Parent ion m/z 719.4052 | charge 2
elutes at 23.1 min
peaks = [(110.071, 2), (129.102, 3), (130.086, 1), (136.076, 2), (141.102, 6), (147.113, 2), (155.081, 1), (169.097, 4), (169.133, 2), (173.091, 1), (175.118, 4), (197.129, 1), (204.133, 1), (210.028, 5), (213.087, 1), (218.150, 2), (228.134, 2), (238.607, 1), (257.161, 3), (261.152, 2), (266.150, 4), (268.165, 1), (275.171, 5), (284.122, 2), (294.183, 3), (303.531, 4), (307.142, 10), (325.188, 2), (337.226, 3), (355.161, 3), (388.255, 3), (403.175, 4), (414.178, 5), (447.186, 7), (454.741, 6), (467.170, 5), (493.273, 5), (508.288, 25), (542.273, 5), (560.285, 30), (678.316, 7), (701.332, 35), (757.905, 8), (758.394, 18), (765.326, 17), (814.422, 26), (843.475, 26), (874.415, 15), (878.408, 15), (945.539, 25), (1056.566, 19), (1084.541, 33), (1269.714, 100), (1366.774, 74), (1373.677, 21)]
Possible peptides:
- APPVQTAATAAALGAK (very strong)
Modifications: none
Molecular formula: C63H108N18O20
Precursor mass error: -2.0 ppm
Protein match: Uncharacterized protein (CHLRE_10g447950v5, A8HZF9)
Protein positions: 125-140
Neutral mass: 1436.796 Da
Order not fixed by the main ion series: V4-Q5, T6-A12
Fragment assignments: y1-H2O = 129.102, y1-NH3 = 130.086, a2 = 141.102, y1 = 147.113, int(TA-H2O) = 155.081, b2 = 169.097, int(PV-CO) = 169.133, int(TA) = 173.091, int(PV) = 197.129, y2 = 218.150, int(VQ) = 228.134, y3-H2O = 257.161, b3 = 266.150, y3 = 275.171, int(PPV) = 294.183, int(PVQ) = 325.188, y4 = 388.255, b5 = 493.273, y11 = 945.539, y12-NH3 = 1056.566, y14 = 1269.714, y15 = 1366.774

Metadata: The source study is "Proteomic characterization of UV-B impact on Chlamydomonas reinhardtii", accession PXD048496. The sample was taken from Chlamydomonas reinhardtii. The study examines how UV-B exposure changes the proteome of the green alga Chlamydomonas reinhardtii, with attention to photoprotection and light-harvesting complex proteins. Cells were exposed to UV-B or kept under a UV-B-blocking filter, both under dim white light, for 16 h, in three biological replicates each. Conditions of this sample: material: cells, membrane-enriched pellet; treatment: UV-B; time: 16 h; medium: High Salt Medium. Enzyme: trypsin. The instrument in this experiment was Q Exactive HF.